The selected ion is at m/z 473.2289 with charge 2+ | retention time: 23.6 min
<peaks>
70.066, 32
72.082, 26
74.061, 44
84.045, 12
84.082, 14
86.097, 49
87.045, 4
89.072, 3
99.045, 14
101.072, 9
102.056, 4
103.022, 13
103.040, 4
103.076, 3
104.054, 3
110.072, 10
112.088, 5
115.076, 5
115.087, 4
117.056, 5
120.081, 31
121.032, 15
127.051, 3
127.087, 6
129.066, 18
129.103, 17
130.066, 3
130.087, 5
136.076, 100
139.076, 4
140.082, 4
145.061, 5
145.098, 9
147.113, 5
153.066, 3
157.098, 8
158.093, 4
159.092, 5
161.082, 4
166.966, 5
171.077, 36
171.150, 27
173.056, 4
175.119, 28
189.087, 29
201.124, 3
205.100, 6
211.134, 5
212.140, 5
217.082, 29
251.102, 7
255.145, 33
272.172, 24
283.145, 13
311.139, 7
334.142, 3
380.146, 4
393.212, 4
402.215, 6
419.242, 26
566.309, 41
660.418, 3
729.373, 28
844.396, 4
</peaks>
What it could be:
* TDYFFPR (confident)
Calculated monoisotopic mass: 944.4392 Da
Error: +4.3 ppm
Intensity explained: 54%
Backbone bonds with an ion: 6 of 6
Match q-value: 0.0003
Species: Nitrospira moscoviensis
Order taken from the database: none
Fragment annotation:
ion	m/z
imm P	70.066
a1	74.061
imm R-17	112.088
imm F	120.081
imm Y	136.076
y1-17	158.093
y1	175.119
a2	189.087
b2	217.082
y2-17	255.145
y2	272.172
internal YF-28	283.145
internal YF	311.139
b3	380.146
y3-17	402.215
y3	419.242
y4	566.309
y5	729.373
y6	844.396

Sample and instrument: The sample analysed here came from Nitrospira moscoviensis. Experimental condition: strain: M-1; genome: NZ_CP011801.1; material: cells; medium: NOB mineral salts medium with nitrite; setting: membrane bioreactor, steady state; extract: membrane protein fraction (DDM solubilised). The proteins had been digested by trypsin. Spectrometer: Q Exactive.